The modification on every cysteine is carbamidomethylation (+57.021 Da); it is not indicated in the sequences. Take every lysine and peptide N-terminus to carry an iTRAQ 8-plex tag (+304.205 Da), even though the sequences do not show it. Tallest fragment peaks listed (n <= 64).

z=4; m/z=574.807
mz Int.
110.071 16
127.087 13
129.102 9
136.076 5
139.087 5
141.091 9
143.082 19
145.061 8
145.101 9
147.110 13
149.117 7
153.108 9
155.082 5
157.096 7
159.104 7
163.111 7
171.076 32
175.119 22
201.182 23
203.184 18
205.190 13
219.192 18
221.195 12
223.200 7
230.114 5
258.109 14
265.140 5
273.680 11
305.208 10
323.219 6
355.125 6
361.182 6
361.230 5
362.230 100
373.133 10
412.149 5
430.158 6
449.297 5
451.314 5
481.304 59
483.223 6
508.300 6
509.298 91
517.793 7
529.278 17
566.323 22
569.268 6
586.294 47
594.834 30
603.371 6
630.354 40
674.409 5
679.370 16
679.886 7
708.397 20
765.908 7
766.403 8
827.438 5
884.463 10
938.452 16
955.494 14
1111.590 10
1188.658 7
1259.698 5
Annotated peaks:
175.119 y1
361.182 y3
529.278 y5
265.140 y5++
586.294 y6
566.323 y8++
1188.658 y9
594.834 y9++
1259.698 y10
630.354 y10++
679.886 y11++
708.397 y12++
765.908 y13++
362.230 b1
509.298 b2
679.370 b4
766.403 b5
938.452 b7
884.463 b13++
569.268 y6-NH3
481.304 a2
127.087 GP-CO internal
129.102 GV-CO internal
143.082 P[Oxidation]G-CO internal
145.061 GS internal
155.082 GP internal
157.096 GV internal
171.076 P[Oxidation]G internal
258.109 P[Oxidation]GS internal
373.133 P[Oxidation]GSD internal
430.158 P[Oxidation]GSDG internal
603.371 GP[Oxidation]K internal
674.409 AGP[Oxidation]K internal
Potential peptides:
  GFP[Oxidation]GSDGVAGP[Oxidation]KGPAGER (75%)

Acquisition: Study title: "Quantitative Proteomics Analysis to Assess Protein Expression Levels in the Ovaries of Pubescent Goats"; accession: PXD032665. Organism: Capra hircus. Conditions of this sample: strain: Anhui white goat; material: ovary; itraq mix: prepubertal and pubertal ovaries. The peptides come from proteins digested with trypsin. Instrument = Q Exactive HF.